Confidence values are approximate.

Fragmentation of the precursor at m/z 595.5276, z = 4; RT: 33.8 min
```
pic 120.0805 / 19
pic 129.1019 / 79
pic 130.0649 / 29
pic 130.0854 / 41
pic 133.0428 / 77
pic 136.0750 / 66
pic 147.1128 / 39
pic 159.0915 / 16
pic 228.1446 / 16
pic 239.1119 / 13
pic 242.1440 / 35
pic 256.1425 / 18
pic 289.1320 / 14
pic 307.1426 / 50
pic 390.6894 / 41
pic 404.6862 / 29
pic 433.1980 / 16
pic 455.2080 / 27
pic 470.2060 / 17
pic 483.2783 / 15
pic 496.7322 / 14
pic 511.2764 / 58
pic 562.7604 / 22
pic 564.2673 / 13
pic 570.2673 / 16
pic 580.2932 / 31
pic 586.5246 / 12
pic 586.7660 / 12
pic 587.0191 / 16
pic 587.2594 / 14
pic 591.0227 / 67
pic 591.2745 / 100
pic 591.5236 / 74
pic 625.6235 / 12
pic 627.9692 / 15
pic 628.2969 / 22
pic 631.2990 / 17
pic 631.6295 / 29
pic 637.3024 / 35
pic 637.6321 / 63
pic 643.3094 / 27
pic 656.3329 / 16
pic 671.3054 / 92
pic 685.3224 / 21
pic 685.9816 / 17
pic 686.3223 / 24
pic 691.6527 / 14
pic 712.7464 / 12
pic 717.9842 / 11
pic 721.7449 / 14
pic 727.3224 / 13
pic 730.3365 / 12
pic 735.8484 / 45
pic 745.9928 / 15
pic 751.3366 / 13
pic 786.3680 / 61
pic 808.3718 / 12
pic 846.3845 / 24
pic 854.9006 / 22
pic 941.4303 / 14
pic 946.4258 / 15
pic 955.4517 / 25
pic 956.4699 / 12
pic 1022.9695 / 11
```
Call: RAPWC[Carbamidomethyl]HTTNSQVRWEYC[Carbamidomethyl]K
Estimated confidence: 99%
Molecular formula: C103H151N33O29S2
Theoretical neutral mass: 2378.0797 Da
Intensity explained: 74%
Cleavages seen: 11 of 17
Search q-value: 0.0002
Neutral mass: 2378.081 Da
Assigned peaks:
129.1019	y1-H2O
130.0854	y1-NH3
133.0428	imm(C(cam))
136.0750	imm(Y)
147.1128	y1
159.0915	imm(W)
228.1446	b2
239.1119	int(HT)
256.1425	b4 2+
289.1320	y2-H2O
307.1426	y2
404.6862	b6 2+
455.2080	b7 2+
470.2060	y3
496.7322	b8-H2O 2+
511.2764	b4
562.7604	b9 2+
570.2673	y13 3+
591.0227	precursor-H2O 4+
591.2745	precursor-NH3 4+
591.5236	precursor-NH3 4+ 13C
628.2969	y9 2+
637.3024	b15 3+
637.6321	b15 3+ 13C
643.3094	a5
671.3054	b5
685.3224	y10 2+
691.6527	b16 3+
717.9842	y16 3+
727.3224	y11-NH3 2+
735.8484	y11 2+
786.3680	y12 2+
808.3718	b6
846.3845	y13-NH3 2+
854.9006	y13 2+
941.4303	y6
946.4258	b15-H2O 2+
955.4517	b15 2+

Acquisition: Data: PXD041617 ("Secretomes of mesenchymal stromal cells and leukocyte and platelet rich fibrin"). The sample material stems from Homo sapiens. Sample conditions: material: L-PRF conditioned medium; extract: conditioned medium, 3 kDa ultrafiltration. The protease used was trypsin. Run on LTQ Orbitrap Elite, fragmented with HCD.